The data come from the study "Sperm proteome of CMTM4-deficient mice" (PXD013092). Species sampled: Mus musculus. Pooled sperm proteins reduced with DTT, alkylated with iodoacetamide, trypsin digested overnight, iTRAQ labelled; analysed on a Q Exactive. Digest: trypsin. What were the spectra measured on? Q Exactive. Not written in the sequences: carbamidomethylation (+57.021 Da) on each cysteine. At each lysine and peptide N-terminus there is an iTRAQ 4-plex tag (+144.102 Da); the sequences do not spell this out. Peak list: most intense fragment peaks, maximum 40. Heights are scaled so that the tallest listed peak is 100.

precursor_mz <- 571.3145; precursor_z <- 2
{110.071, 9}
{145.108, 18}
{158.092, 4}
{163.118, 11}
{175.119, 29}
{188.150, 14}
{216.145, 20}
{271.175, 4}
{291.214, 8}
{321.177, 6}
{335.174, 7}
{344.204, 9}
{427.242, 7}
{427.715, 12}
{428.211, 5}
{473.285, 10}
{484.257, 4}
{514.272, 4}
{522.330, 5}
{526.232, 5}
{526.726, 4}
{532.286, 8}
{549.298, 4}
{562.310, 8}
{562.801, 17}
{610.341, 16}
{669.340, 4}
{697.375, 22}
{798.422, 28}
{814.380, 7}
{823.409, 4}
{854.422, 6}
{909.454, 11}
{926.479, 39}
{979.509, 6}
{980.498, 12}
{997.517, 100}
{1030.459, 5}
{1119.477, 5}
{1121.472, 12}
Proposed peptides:
1. AQTSHANLR (confidence 99%)
PTMs: only the fixed ones
Elemental formula: C44[13C]3H80N17[15N]O15
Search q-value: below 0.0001
Neutral mass: 1140.614 Da
Stretches of unproven order: A6-N7
Assignments: 175.119 [y1+], 473.285 [y4+], 610.341 [y5+], 697.375 [y6+], 798.422 [y7+], 926.479 [y8+], 216.145 [b1+], 344.204 [b2+], 532.286 [b4+], 669.340 [b5+], 335.174 [b5++], 854.422 [b7+], 427.715 [b7++], 484.257 [b8++], 158.092 [y1-NH3+], 271.175 [y2-NH3+], 909.454 [y8-NH3+], 427.242 [b3-H2O+], 514.272 [b4-H2O+], 188.150 [a1+], 562.310 [precursor-H2O++], 562.801 [precursor-NH3++], 110.071 [imm. H], 145.108 [tag ion]